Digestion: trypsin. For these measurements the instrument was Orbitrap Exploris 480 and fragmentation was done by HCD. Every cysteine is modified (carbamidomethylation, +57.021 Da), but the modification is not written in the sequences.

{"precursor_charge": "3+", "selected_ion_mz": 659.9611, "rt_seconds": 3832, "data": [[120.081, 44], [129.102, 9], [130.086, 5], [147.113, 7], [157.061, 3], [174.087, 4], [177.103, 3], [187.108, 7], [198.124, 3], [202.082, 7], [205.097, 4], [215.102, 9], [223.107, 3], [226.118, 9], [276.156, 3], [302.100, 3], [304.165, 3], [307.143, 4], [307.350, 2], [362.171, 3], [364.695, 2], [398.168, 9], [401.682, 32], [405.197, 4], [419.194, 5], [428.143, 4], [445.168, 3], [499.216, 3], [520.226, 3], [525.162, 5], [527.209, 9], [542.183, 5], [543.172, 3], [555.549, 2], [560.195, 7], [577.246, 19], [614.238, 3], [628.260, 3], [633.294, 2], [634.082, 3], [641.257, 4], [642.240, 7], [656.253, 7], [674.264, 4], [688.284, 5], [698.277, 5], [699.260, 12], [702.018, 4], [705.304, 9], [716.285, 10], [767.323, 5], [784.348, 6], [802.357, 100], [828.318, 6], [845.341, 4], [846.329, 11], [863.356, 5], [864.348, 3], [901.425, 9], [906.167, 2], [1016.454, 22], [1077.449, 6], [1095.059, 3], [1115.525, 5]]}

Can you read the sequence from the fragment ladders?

The uncharged mass of the precursor at m/z 659.9611 (3+) is 1976.861 Da.

y series | from C-terminus | start H2O + H+ (19.018):
y1 147.113: +128.095 = K
y2 276.156: +129.043 = E
y3 405.197: +129.041 = E
y4 520.226: +115.029 = D
y5 577.246: +57.020 = G
y6 705.304: +128.058 = Q
y7 802.357: +97.053 = P
y8 901.425: +99.068 = V
y9 1016.454: +115.029 = D
y10 1115.525: +99.071 = V
Intact peptide (MH+) less the final y ion: 862.34 = residues left unassigned

Starting from a proton (1.007), the b series reads from the N-terminus:
b2 202.082: +201.075 = a gap (could be N + S, in either order)
b 445.168: +243.086 = a gap (could be D + Q, or E + N, or G + W, in either order)
b 560.195: +115.027 = D
b 716.285: +156.090 = a gap (could be R, or G + V, in either order)
b 863.356: +147.071 = F
b 1077.449: +214.093 = a gap (could be D + V, in either order)

Putting the steps together: [201.075 Da][243.086 Da]D[156.090 Da]FVDVPQGDEEK. This is not a full sequence.

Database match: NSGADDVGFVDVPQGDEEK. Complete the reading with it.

Gap 201.075 -> NS (201.075)
Gap 243.086 -> GAD (243.086)
Gap 156.090 -> VG (156.090)
Peptide mass: 1976.860 Da (calculated).

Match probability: 99%
Peak assignments: imm. F (120.081) | y1-18 (129.102) | y1-17 (130.086) | y1 (147.113) | a2 (174.087) | int(GF-28) (177.103) | int(DV-28) (187.108) | int(PQ-28) (198.124) | b2 (202.082) | int(GF) (205.097) | int(DV) (215.102) | int(PQ) (226.118) | y2 (276.156) | int(ADD) (302.100) | int(VGF) (304.165) | int(FVD) (362.171) | int(PQGD) (398.168) | y7^2 (401.682) | y3 (405.197) | int(DVGF) (419.194) | b5-17 (428.143) | b5 (445.168) | y4 (520.226) | int(PQGDE) (527.209) | b6-18 (542.183) | b6-17 (543.172) | b6 (560.195) | y5 (577.246) | b7-18 (641.257) | b7-17 (642.240) | int(PQGDEE) (656.253) | y6-17 (688.284) | b8-18 (698.277) | b8-17 (699.260) | y6 (705.304) | b8 (716.285) | y7-18 (784.348) | y7 (802.357) | b9-18 (845.341) | b9-17 (846.329) | b9 (863.356) | y8 (901.425) | y9 (1016.454) | b11 (1077.449) | y10 (1115.525)